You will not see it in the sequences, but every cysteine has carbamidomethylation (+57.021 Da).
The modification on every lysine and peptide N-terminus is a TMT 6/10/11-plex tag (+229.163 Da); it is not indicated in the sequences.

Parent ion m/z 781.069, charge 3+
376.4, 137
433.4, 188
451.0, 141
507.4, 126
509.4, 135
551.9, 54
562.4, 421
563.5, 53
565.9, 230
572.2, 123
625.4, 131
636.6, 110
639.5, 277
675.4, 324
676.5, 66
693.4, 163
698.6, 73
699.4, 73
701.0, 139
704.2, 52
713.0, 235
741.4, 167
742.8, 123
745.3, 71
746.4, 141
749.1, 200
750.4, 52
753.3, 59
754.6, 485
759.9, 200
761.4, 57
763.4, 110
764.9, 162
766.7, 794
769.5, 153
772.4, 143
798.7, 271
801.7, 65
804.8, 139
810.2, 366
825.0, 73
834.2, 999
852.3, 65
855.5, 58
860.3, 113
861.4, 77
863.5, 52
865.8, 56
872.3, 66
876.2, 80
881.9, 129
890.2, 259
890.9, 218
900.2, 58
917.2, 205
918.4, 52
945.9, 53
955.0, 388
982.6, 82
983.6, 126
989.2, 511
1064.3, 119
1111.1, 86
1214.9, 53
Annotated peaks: {"y1 +K": 376.4, "y2 +G": 433.4, "y3 +E": 562.4, "y4 +I": 675.4, "y5 +A": 746.4, "y6 +N": 860.3, "b7++": 509.4, "b8++ +L": 565.9, "b9++ +F": 639.5, "b10++ +F": 713.0, "b12++ +GN": 798.7, "b13++ +A": 834.2, "b14++ +I": 890.9, "b15++ +E": 955.0, "b16++ +G": 983.6, "b13-H2O++": 825.0, "b15-H2O++": 945.9, "b5 or b11++": 741.4, "y3 isotope": 563.5, "y4 isotope": 676.5, "y6 isotope": 861.4}
Call: TEHGSEM(+15.99)LFFGNAIEGK
Conf.: secure
Modified residues: oxidation on M7; Formula: C98[13C]8H163N23[15N]2O32S; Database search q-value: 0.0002

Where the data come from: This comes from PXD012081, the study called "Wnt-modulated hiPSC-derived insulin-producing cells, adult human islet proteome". The material is from Homo sapiens. Recorded for this sample: run type: fraction series; material: hiPSC-derived pancreatic endocrine cells and adult pancreatic islets (mixed in TMT pool); extract: basic pH reversed-phase peptide fraction. Protein cleavage by trypsin. MS/MS on Orbitrap Fusion, fragmentation by CID. The fragment scans are low resolution (about ±0.5 m/z).